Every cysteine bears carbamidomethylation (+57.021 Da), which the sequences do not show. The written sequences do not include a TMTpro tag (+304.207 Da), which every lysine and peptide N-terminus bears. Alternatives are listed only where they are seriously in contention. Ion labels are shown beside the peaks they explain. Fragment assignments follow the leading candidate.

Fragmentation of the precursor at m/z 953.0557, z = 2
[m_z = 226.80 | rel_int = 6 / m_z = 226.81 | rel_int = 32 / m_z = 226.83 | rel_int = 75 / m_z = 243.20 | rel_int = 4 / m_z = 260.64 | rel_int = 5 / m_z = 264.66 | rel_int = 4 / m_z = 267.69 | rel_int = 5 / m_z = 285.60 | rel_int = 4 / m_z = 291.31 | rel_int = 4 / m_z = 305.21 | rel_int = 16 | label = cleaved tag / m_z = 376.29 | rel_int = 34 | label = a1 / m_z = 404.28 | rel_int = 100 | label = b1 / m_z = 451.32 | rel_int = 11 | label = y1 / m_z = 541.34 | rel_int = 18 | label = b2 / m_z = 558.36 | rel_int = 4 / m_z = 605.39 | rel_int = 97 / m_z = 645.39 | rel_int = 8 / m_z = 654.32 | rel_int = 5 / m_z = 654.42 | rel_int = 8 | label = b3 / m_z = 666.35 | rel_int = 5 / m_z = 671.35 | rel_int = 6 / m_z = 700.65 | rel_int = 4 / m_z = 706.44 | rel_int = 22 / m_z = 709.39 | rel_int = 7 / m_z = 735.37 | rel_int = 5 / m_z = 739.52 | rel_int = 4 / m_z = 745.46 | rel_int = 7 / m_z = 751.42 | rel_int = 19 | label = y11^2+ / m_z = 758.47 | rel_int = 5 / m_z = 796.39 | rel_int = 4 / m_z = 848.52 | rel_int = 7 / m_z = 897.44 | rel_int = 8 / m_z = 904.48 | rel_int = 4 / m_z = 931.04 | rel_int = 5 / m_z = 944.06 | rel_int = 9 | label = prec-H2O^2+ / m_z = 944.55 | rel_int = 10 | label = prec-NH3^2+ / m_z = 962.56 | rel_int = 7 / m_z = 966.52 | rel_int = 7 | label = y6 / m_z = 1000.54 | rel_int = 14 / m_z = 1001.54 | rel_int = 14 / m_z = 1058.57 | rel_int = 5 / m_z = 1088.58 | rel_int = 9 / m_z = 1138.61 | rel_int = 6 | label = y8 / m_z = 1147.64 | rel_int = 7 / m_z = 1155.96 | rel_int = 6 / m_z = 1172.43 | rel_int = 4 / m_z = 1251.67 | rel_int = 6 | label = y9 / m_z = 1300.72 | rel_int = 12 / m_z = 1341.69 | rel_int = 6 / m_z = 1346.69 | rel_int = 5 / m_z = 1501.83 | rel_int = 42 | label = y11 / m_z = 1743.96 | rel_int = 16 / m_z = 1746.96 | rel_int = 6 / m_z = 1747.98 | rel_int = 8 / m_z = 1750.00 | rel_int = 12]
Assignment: VHLITADNTNAK 0.99
Formula: C71[13C]14H143N19[15N]4O25
Precursor mass error: -0.4 ppm
Intensity explained: 38%
Bonds covered: 6 of 11
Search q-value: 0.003
Organism: Bdellovibrio bacteriovorus
Neutral mass: 1904.097 Da
Order not shown by the fragments: T5-A6, D7-A11

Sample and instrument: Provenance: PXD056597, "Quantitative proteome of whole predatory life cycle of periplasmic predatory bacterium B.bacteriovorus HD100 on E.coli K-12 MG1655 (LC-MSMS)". Material from Bdellovibrio bacteriovorus HD100 was analysed. Cell pellets boiled in SDS/DTT, SP3 cleanup, trypsin digestion, TMTpro 18-plex labelling with pooled reference, high-pH reversed-phase prefractionation into 9 pools, nano-LC C18 DDA on Orbitrap with HCD. The peptides result from digestion with trypsin. Measurements were performed with Orbitrap Fusion Lumos as the instrument.